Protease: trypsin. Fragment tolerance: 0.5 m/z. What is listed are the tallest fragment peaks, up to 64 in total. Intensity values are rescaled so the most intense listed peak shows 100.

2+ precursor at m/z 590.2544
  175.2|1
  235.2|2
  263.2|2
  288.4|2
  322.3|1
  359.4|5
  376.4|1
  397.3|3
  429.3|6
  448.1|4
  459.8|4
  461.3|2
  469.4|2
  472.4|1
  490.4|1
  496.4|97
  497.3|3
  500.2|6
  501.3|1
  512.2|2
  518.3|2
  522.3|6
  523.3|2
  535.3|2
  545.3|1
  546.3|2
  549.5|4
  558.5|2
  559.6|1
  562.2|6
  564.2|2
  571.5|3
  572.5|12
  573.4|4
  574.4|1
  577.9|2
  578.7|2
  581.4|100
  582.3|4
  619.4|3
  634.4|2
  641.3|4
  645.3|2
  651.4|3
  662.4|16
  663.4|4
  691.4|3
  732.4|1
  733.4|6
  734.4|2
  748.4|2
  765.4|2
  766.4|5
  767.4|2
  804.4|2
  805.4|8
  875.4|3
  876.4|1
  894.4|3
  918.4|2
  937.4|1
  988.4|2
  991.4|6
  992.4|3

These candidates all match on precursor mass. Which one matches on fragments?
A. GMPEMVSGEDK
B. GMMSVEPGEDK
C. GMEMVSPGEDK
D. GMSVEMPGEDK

Choice A (GMPEMVSGEDK).

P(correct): 0.99
Fragment ions:
m/z 581.4: prec-H2O++
m/z 496.4: y9++
m/z 991.4: y9
m/z 992.4: y9 M+1
m/z 397.3: b4-H2O
m/z 894.4: y8
m/z 535.3: y5
m/z 918.4: b9
m/z 645.3: b6